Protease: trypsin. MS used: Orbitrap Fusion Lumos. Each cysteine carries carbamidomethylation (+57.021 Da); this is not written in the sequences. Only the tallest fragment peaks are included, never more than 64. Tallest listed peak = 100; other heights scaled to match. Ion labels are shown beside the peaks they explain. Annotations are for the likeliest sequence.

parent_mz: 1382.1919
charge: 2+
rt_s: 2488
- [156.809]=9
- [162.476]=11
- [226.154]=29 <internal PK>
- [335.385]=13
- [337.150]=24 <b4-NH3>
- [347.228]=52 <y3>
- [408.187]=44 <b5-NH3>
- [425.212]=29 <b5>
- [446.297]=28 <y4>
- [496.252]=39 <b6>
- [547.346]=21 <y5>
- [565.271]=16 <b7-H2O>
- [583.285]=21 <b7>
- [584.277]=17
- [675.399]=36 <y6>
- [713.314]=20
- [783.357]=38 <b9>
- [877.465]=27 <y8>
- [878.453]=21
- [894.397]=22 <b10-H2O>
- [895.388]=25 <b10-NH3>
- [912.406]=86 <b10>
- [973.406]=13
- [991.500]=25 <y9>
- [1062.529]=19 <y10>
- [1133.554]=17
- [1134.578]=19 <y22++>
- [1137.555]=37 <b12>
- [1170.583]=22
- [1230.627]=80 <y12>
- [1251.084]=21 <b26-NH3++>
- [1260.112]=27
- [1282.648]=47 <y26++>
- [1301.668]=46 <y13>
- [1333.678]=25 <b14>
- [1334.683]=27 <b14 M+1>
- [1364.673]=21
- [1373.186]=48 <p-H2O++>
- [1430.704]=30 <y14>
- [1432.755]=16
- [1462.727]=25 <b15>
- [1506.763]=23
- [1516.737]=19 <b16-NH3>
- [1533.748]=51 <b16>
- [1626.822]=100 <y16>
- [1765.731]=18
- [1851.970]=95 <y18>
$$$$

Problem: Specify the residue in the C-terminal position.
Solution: K = lysine.

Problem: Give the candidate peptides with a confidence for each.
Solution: AQGPAASAEEPKPVEAPAANSDQTVTVK [confident]

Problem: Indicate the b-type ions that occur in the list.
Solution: b5, b6, b7, b9, b10, b12, b14, b15 and b16.

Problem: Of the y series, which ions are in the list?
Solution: y3, y4, y5, y6, y8, y9, y10, y12, y13, y14, y16, y18, y22 and y26.

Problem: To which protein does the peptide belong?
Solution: Brain acid soluble protein 1 (BASP1, P80723), residues 199 to 226.

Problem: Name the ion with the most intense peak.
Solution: What appears at m/z 1626.822 is y16, namely the last 16 residues (PVEAPAANSDQTVTVK), charge 1+.